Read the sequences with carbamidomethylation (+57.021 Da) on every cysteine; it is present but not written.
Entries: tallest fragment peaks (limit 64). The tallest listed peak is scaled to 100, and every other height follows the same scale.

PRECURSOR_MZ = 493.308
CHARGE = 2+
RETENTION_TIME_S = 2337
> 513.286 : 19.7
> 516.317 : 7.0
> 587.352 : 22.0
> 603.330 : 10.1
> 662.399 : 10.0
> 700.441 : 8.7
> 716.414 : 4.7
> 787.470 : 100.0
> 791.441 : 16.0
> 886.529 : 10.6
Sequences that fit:
1. VVSIADLIR	about even
2. VVSIADILR	about even
The I/L forms fit the peaks equally well.
Labelled peaks, taking the likeliest candidate:
787.470: y7
587.352: y5
886.529: y8
700.441: y6
516.317: y4

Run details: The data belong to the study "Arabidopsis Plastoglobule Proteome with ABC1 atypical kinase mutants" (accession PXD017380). The biological material was derived from Arabidopsis thaliana. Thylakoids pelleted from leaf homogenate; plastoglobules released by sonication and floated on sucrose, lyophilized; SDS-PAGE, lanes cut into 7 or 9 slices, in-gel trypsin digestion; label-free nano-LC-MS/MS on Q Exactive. Sample details: strain: Col-0; time: 2.5 weeks growth; medium: soil, 16 hour photoperiod. Digestion was done with trypsin. What were the spectra measured on? Q Exactive.